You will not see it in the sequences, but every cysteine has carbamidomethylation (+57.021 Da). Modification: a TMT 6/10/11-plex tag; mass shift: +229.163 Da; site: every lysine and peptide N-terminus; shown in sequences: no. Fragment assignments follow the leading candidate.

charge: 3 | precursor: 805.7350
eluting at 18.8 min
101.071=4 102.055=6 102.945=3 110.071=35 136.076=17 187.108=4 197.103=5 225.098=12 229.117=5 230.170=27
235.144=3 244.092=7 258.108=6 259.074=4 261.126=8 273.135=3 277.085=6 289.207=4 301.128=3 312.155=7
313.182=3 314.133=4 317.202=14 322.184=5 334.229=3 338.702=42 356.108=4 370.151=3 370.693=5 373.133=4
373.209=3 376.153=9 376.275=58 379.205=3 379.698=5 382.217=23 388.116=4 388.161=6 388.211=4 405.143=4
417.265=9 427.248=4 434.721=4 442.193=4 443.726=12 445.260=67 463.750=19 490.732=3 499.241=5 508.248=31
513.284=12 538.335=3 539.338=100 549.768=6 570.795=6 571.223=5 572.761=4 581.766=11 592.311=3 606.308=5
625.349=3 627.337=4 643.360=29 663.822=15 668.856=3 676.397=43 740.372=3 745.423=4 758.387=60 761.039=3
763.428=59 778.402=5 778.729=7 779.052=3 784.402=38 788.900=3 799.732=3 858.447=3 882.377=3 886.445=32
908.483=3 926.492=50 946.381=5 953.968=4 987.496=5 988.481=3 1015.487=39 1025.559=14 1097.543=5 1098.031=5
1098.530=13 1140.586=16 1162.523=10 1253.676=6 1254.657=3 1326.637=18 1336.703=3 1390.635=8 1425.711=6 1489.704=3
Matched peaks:
| m/z | ion |
|---|---|
| 376.275 | y1 |
| 539.338 | y2 |
| 676.397 | y3 |
| 338.702 | y3^2+ |
| 763.428 | y4 |
| 382.217 | y4^2+ |
| 926.492 | y5 |
| 463.750 | y5^2+ |
| 1025.559 | y6 |
| 513.284 | y6^2+ |
| 1140.586 | y7 |
| 570.795 | y7^2+ |
| 1253.676 | y8 |
| 627.337 | y8^2+ |
| 317.202 | b1 |
| 445.260 | b2 |
| 643.360 | b4 |
| 758.387 | b5 |
| 886.445 | b6 |
| 1015.487 | b7 |
| 1162.523 | b8 |
| 1390.635 | b10 |
| 1489.704 | b11 |
| 745.423 | y4-18 |
| 373.209 | y4-18^2+ |
| 908.483 | y5-18 |
| 1336.703 | y9-64 |
| 427.248 | b2-18 |
| 625.349 | b4-18 |
| 740.372 | b5-18 |
| 1098.530 | b8-64 |
| 1326.637 | b10-64 |
| 1425.711 | b11-64 |
| 289.207 | a1 |
| 417.265 | a2 |
| 858.447 | a6 |
| 987.496 | a7 |
| 784.402 | precursor-64^3+ |
| 799.732 | precursor-18^3+ |
| 197.103 | SH-28 internal |
| 225.098 | SH internal |
| 229.117 | LD internal |
| 244.092 | DQ internal |
| 258.108 | QE internal |
| 259.074 | EM[+15.9949]-18 internal |
| 261.126 | M[+15.9949]L internal |
| 273.135 | HY-28 internal |
| 277.085 | EM[+15.9949] internal |
| 301.128 | HY internal |
| 314.133 | PTD internal |
| 370.151 | YSH-18 internal |
| 373.133 | DQE internal |
| 376.153 | M[+15.9949]LD internal |
| 388.161 | YSH internal |
| 405.143 | QEM[+15.9949] internal |
| 442.193 | QPTD internal |
| 101.071 | immonium Q |
| 102.055 | immonium E |
| 110.071 | immonium H |
| 136.076 | immonium Y |
| 230.170 | cleaved tag |
Leading candidate: SQPTDQEM[+15.9949]LDVYSHYK
Est. probability: 99%
Not ruled out: none in contention
Monoisotopic mass: 2414.1830 Da; Error: +0.1 ppm; Backbone bonds with an ion: 14 of 15; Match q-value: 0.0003; Source protein: Acyl-CoA-binding protein (DBI, Q9PRL8); Position in protein: 17-32; Order not fixed by the main ion series: P3-T4

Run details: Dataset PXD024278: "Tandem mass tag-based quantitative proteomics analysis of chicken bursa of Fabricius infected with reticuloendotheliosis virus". Sample origin: Gallus gallus. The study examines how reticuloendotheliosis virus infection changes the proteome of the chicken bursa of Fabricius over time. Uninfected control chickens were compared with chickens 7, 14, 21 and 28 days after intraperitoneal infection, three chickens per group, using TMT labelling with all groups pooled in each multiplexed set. Sample conditions: strain: specific-pathogen-free chicken; material: bursa of Fabricius; fraction: 8. Cleavage enzyme: trypsin. Data were collected with HCD fragmentation on Q Exactive Plus.